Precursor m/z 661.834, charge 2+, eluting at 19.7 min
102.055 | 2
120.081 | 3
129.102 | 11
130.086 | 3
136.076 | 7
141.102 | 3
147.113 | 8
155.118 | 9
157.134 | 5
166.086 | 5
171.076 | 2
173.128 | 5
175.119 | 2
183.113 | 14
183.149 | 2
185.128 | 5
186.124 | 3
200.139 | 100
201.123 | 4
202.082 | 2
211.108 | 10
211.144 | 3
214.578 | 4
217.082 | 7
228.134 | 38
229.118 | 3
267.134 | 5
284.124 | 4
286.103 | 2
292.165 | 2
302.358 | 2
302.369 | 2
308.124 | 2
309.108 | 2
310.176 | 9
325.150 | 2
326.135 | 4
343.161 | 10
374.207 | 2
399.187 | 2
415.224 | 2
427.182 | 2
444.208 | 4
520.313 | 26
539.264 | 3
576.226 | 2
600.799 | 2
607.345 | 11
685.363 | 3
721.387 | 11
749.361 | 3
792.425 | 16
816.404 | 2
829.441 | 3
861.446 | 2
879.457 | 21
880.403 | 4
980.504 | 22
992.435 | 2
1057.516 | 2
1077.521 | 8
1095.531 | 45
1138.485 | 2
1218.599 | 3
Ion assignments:
147.113 y1
310.176 y2
520.313 y4
607.345 y5
721.387 y6
792.425 y7
879.457 y8
980.504 y9
1095.531 y10
228.134 b2
343.161 b3
444.208 b4
129.102 y1-H2O
130.086 y1-NH3
292.165 y2-H2O
861.446 y8-H2O
1077.521 y10-H2O
539.264 y10-H2O++
211.108 b2-NH3
325.150 b3-H2O
326.135 b3-NH3
427.182 b4-NH3
200.139 a2
183.149 PL-CO internal
201.123 LD-CO internal
202.082 NS internal
211.144 PL internal
217.082 DT internal
229.118 LD internal
374.207 PLY internal
136.076 Imm-Y
ID: NLDTSANSPLYK
Estimated confidence: confident
Formula: C57H91N15O21; Intensity explained: 78%; Backbone bonds with an ion: 9 of 11; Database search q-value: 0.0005; Measured neutral mass: 1321.653 Da; Order not fixed by the main ion series: N1-L2, P9-L10

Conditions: The analysed material came from Legionella pneumophila. Sucrose gradient membrane fractionation into 12 fractions, optional 8 M urea extraction, SDS-PAGE, in-gel trypsin/chymotrypsin digestion; Easy-nLC 1200 reversed phase 57 or 87 min gradient, Q Exactive HF data-dependent HCD. Cleavage enzyme: trypsin. Precursors were fragmented using HCD.